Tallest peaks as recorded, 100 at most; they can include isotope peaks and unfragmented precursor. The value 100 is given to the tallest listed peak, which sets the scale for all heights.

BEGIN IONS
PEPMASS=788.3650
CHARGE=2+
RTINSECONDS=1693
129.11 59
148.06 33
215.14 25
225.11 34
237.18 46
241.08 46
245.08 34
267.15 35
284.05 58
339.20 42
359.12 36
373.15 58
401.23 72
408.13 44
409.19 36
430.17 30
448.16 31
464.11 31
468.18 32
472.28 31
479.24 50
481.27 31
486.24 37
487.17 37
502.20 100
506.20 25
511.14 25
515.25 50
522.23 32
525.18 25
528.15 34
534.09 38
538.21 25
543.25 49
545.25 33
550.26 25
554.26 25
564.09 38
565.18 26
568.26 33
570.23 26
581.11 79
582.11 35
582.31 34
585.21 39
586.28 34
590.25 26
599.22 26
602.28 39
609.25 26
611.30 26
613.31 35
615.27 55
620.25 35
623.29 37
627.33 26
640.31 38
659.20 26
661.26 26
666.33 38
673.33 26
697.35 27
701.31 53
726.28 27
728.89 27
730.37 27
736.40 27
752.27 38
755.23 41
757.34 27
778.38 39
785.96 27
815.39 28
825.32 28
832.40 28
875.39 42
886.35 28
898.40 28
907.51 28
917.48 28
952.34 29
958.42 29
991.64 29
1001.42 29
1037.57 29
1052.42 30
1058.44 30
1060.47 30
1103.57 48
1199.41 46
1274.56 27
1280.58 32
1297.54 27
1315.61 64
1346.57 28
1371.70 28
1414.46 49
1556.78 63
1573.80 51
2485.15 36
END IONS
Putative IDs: {"EDGALSQAVSAGASSPE": "favoured", "DINSDGVLDEQELE": "outside chance"}
Assigned peaks under the best match: 148.06 y1, 245.08 b2, 373.15 b4, 486.24 b5, 701.31 b7, 875.39 y10, 958.42 b10

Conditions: In terms of species, the sample is from Homo sapiens. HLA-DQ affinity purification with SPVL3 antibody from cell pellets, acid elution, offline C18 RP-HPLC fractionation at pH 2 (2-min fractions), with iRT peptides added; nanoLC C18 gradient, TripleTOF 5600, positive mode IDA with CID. The sample: run type: fraction series; strain: IHW09063; material: HLA-homozygous B lymphoblastoid cells; medium: RPMI with 15% fetal bovine serum and sodium pyruvate; extract: HLA-DQ-bound peptides (SPVL3 antibody affinity eluate); fraction: RP-HPLC fraction 21. Protease digestion: not performed. Instrument = TripleTOF 5600.